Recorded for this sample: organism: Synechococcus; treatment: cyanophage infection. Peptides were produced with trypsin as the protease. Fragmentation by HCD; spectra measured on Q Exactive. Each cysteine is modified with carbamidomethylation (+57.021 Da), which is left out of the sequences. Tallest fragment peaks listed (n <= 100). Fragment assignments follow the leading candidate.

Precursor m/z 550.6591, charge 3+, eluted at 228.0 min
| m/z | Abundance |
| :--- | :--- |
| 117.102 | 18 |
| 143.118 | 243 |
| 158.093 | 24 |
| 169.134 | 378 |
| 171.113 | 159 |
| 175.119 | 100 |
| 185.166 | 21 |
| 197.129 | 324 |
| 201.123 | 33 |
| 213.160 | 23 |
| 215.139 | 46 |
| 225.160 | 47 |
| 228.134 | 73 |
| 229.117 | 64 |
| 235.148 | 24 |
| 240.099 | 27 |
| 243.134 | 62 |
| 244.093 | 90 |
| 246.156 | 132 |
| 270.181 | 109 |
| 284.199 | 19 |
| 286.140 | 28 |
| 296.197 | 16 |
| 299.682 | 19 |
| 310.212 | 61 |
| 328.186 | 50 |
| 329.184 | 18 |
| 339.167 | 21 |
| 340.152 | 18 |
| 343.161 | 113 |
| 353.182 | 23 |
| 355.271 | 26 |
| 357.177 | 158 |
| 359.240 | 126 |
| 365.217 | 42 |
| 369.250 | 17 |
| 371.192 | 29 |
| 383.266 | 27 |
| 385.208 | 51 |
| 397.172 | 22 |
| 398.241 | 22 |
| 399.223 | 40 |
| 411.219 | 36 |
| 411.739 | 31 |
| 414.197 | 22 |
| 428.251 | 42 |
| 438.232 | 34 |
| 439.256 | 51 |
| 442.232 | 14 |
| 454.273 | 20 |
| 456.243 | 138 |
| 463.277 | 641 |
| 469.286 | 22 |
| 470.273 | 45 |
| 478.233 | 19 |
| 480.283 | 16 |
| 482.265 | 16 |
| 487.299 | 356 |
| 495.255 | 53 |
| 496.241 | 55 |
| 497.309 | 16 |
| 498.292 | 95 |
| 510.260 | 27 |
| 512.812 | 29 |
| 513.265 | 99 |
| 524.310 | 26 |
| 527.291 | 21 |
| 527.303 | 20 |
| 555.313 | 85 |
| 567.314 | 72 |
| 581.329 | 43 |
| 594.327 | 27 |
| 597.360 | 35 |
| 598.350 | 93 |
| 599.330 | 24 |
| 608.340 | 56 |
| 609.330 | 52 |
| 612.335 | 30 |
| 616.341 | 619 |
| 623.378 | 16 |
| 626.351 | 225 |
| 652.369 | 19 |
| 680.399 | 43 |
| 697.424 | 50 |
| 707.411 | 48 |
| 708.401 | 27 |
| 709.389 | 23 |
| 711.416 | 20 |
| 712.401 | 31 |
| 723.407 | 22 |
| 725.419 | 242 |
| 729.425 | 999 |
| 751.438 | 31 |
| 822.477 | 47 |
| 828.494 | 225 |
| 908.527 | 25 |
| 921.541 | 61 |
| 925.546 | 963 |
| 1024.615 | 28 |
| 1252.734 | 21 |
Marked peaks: 175.119 (y1 +R); 246.156 (y2 +A); 359.240 (y3 +I); 487.299 (y4 +Q); 616.341 (y5 +E); 729.425 (y6 +L); 365.217 (y6++); 828.494 (y7 +V); 925.546 (y8 +P); 463.277 (y8++); 1024.615 (y9 +V); 512.812 (y9++); 1252.734 (y11 +DL); 171.113 (b2 +GL); 270.181 (b3 +V); 398.241 (b4 +Q); 513.265 (b5 +D); 626.351 (b6 +L); 725.419 (b7 +V); 822.477 (b8 +P); 921.541 (b9 +V); 158.093 (y1-NH3); 469.286 (y4-H2O); 470.273 (y4-NH3); 711.416 (y6-H2O); 712.401 (y6-NH3); 908.527 (y8-NH3); 454.273 (y8-H2O++); 495.255 (b5-H2O); 496.241 (b5-NH3); 608.340 (b6-H2O); 609.330 (b6-NH3); 707.411 (b7-H2O); 143.118 (a2); 697.424 (a7); 169.134 (int(VP-CO)); 185.166 (int(LV-CO)); 197.129 (int(VP)); 201.123 (int(DL-CO)); 213.160 (int(LV)); 215.139 (int(LE-CO)); 228.134 (int(VQ)); 229.117 (int(DL)); 243.134 (int(LE)); 244.093 (int(QD)); 296.197 (int(VPV)); 310.212 (int(LVP)); 328.186 (int(DLV)); 343.161 (int(VQD)); 353.182 (int(LEQ-H2O)); 357.177 (int(QDL)); 371.192 (int(LEQ)); 439.256 (int(PVLE)); 442.232 (int(EQIA)); 456.243 (int(LVQD)); 567.314 (int(PVLEQ)); 680.399 (int(PVLEQI))
Best match: GLVQDLVPVLEQIAR, probability 0.99
Calculated mass: 1648.9512 Da
Error: +2.6 ppm
Share of listed intensity explained: 86%
Bonds covered: 13 of 14
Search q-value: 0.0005